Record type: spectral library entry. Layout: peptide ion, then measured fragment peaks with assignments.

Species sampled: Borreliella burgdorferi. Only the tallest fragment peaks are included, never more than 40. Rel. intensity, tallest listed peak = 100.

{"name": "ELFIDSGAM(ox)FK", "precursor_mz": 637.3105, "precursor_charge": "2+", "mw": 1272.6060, "peak_list": {"101.071": 9, "102.055": [15, "a1"], "110.071": 10, "120.081": [100, "imm F"], "129.102": [58, "y1-18"], "130.087": [14, "y1-17"], "136.076": 32, "147.113": [18, "y1"], "159.077": 16, "172.072": 10, "175.119": 11, "197.129": 17, "200.103": 10, "215.139": [96, "a2"], "216.098": [41, "SGA internal"], "225.124": [11, "b2-18"], "233.165": [37, "LF-28 internal"], "241.094": 11, "243.134": [61, "b2"], "259.104": 18, "261.160": [12, "LF internal"], "294.182": [10, "y2"], "377.147": 12, "379.162": 10, "390.203": [12, "b3"], "441.218": [12, "y3"], "505.278": [12, "y5-64"], "569.277": [13, "y5"], "592.310": [26, "y6-64"], "656.309": [42, "y6"], "707.337": [52, "y7-64"], "771.335": [94, "y7"], "789.428": 9, "790.428": 11, "820.420": [33, "y8-64"], "884.420": [36, "y8"], "887.493": 10, "967.488": [31, "y9-64"], "1015.551": 13, "1031.488": [26, "y9"]}}
How sure: confident, 99%

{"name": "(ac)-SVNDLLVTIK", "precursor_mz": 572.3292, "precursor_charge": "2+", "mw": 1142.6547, "peak_list": {"84.081": [14, "imm K-17"], "86.097": [49, "imm L/I"], "101.071": 5, "120.081": 28, "129.102": [42, "y1-18"], "130.087": [7, "y1-17"], "136.076": 22, "147.113": [26, "y1"], "147.785": 5, "175.119": 6, "199.181": 9, "201.124": [8, "a2"], "221.129": 100, "229.119": [5, "b2"], "233.165": 6, "242.187": [5, "y2-18"], "244.166": 9, "249.124": 14, "249.160": 21, "260.197": [30, "y2"], "277.156": 18, "285.145": 6, "296.198": 11, "313.140": 28, "346.177": 11, "361.246": [11, "y3"], "459.262": 5, "460.315": [7, "y4"], "554.331": 6, "575.342": 7, "619.275": 7, "637.284": 5, "646.379": 11, "732.361": 5, "738.405": 10, "839.453": 6, "878.465": 14, "896.475": 74, "915.387": 5, "1043.542": 5}}
How sure: fairly confident, 90%

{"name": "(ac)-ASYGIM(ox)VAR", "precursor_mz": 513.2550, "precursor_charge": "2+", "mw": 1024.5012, "peak_list": {"84.081": 35, "86.096": [57, "imm L/I"], "110.071": 19, "115.050": 12, "120.081": 94, "129.102": 100, "130.086": 13, "136.076": [38, "imm Y"], "147.113": 23, "212.103": 20, "218.150": 10, "223.108": 10, "237.135": 8, "242.186": 8, "285.135": 9, "355.209": 15, "487.216": 12, "491.773": 11, "492.262": [13, "y4"], "502.278": 21, "585.315": 18, "586.282": 17, "586.394": 12, "598.368": [30, "y6-64"], "600.300": 13, "605.344": [9, "y5"], "643.306": 16, "649.314": 21, "662.367": [45, "y6"], "699.370": 8, "701.420": 13, "732.384": 22, "749.370": 8, "796.382": 25, "814.505": 16, "825.430": [9, "y7"], "848.464": [14, "y8-64"], "869.454": 8, "912.462": [10, "y8"], "928.548": 20}}
How sure: fairly confident, 90%

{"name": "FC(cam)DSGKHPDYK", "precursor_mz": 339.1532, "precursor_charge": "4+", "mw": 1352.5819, "peak_list": {"103.054": 5, "110.071": [19, "imm H"], "116.017": 3, "120.081": [100, "imm F"], "129.102": [36, "y1-18"], "130.086": [12, "y1-17"], "133.043": [8, "imm C(cam)"], "136.076": [12, "imm Y"], "147.113": [13, "y1"], "165.102": 6, "175.119": 6, "178.210": 7, "183.113": 4, "185.056": 4, "186.124": [5, "GK internal"], "213.087": [13, "PD internal"], "230.060": 5, "231.124": 20, "261.632": [8, "y4^2+"], "264.062": 4, "276.065": [4, "C(cam)D internal"], "288.203": 3, "303.120": 4, "303.178": 4, "310.177": [26, "y2"], "321.130": 4, "332.136": 3, "350.147": [5, "HPD internal"], "376.151": [4, "PDY internal"], "382.220": 3, "392.206": 9, "394.161": 3, "425.204": [6, "y3"], "450.247": 7, "507.232": 7, "522.257": [11, "y4"], "622.296": 3, "641.305": [3, "y5-18"], "659.317": [3, "y5"], "667.265": 4}}
How sure: confident, 99%